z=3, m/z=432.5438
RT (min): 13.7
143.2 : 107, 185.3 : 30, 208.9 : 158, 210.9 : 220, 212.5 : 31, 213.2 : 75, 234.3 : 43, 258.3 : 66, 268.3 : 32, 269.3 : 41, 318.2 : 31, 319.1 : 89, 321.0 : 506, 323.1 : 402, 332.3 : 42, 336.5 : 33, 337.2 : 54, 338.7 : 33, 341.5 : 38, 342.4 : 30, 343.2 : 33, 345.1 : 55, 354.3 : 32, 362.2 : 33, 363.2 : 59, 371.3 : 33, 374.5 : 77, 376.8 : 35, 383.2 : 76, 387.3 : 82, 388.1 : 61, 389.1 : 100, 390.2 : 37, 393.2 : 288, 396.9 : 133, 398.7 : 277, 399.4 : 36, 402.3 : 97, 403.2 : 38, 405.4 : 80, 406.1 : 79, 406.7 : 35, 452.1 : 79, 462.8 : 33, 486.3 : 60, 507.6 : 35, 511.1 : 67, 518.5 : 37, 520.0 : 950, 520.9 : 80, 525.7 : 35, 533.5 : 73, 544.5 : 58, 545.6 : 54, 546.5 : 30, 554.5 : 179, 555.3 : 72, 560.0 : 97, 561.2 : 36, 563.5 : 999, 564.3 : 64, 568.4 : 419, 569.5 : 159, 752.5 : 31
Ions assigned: y_7^2 (398.7), y_8^2 (462.8), y_9^2 (520.0), y_10^2 (563.5), b_7^2 (405.4), y_10-H2O^2 (554.5)
Best match: (+57.02)-LSNENHGIAQR 0.80
Precursor neutral mass: 1294.610 Da

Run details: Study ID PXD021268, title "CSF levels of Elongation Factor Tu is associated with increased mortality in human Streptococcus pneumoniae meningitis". Sample species: Homo sapiens. Conditions of this sample: material: cerebrospinal fluid; clinical group: pneumococcal meningitis; time: hospital admission, before antibiotics. Cleaved with trypsin. Fragmentation was carried out by CID, with LTQ Orbitrap as the instrument. MS2 resolution: low (0.5 m/z tolerance).